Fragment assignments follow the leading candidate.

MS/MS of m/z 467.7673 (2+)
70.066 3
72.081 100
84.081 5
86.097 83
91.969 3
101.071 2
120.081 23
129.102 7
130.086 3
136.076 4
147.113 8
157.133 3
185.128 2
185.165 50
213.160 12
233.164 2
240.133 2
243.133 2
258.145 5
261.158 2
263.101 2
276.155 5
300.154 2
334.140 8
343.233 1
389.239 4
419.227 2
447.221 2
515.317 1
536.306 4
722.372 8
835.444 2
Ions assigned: 147.113 y1 +K; 276.155 y2 +E; 389.239 y3 +L; 536.306 y4 +F; 722.372 y6 +AD; 213.160 b2 +VL; 129.102 y1-H2O; 130.086 y1-NH3; 258.145 y2-H2O; 185.165 a2; 157.133 internal LA-CO; 185.128 internal LA; 233.164 internal FL-CO; 243.133 internal LE; 261.158 internal FL; 263.101 internal DF; 300.154 internal LAD; 334.140 internal ADF; 447.221 internal LADF; 72.081 imm V; 84.081 imm K-NH3; 86.097 imm L/I; 120.081 imm F
Best candidate: VLADFLEK
Estimated confidence: very high, 99%
Mods: none
Formula: C44H71N9O13
Calculated mass: 933.5171 Da
Error: +3.1 ppm
Matched intensity: 95%
Backbone bonds with an ion: 5 of 7
Residues the ladder does not order: V1-L2, A3-D4

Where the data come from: Digestion protease: trypsin. Instrument: Q Exactive, HCD.